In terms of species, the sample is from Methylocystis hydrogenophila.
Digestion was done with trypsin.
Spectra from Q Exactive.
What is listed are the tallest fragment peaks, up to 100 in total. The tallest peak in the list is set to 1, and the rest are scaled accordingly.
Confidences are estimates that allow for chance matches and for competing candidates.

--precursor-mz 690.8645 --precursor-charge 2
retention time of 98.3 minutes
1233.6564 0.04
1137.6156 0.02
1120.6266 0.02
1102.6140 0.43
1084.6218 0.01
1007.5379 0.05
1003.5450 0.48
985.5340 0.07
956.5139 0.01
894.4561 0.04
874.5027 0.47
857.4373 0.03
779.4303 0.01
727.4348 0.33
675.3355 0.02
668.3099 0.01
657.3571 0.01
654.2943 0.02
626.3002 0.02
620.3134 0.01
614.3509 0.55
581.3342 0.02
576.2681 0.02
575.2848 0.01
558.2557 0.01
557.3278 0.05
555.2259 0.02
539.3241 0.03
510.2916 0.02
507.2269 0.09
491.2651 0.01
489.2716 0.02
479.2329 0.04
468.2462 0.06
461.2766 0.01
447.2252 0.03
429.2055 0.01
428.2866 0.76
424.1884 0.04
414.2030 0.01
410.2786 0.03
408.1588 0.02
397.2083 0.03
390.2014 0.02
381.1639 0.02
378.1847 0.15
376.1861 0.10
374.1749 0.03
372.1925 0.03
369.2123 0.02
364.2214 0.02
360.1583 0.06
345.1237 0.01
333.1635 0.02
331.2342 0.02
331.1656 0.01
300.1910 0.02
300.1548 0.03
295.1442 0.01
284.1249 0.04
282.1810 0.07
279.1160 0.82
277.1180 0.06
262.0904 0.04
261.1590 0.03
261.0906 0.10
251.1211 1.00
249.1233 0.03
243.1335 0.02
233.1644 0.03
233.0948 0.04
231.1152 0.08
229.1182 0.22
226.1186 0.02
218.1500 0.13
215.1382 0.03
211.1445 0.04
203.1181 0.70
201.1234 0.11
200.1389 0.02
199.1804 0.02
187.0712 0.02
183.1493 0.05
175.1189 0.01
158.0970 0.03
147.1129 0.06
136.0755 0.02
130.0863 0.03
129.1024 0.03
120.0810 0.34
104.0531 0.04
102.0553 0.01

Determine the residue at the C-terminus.
That is lysine (K).

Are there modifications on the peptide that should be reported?
None.

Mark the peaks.
147.1129 (y1 +K); 218.1500 (y2 +A); 331.2342 (y3 +L); 428.2866 (y4 +P); 557.3278 (y5 +E); 614.3509 (y6 +G); 727.4348 (y7 +L); 364.2214 (y7++); 874.5027 (y8 +F); 1003.5450 (y9 +E); 1102.6140 (y10 +V); 1233.6564 (y11 +M); 279.1160 (b2 +FM); 378.1847 (b3 +V); 507.2269 (b4 +E); 654.2943 (b5 +F); 129.1024 (y1-H2O); 130.0863 (y1-NH3); 200.1389 (y2-H2O); 201.1234 (y2-NH3); 410.2786 (y4-H2O); 539.3241 (y5-H2O); 985.5340 (y9-H2O); 251.1211 (a2); 479.2329 (a4); 626.3002 (a5); 183.1493 (internal PL-CO); 187.0712 (internal GE); 211.1445 (internal PL); 229.1182 (internal VE); 231.1152 (internal MV); 233.1644 (internal FL-CO); 249.1233 (internal EF-CO); 261.1590 (internal FL); 277.1180 (internal EF); 282.1810 (internal PLA); 284.1249 (internal GEP); 300.1548 (internal LGE); 360.1583 (internal MVE); 372.1925 (internal EFL-H2O); 376.1861 (internal VEF); 390.2014 (internal EFL); 397.2083 (internal LGEP); 447.2252 (internal EFLG); 489.2716 (internal VEFL); 102.0553 (immonium E); 104.0531 (immonium M); 120.0810 (immonium F)

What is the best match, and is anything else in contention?
FMVEFLGEPLAK
Estimated probability: 99%
Alternatives: none found

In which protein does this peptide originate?
Glucan biosynthesis protein D (F7D13_02135, A0ABX6EDF8, Methylocystis rosea), residues 444 to 455 (shared; other genes: 1).

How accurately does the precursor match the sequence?
The expected m/z is 690.8652, making the error -1.1 ppm.

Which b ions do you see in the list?
b2, b3, b4 and b5.

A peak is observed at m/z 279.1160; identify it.
m/z 279.1160 corresponds to b2, i.e. the first 2 residues (FM), charge 1+.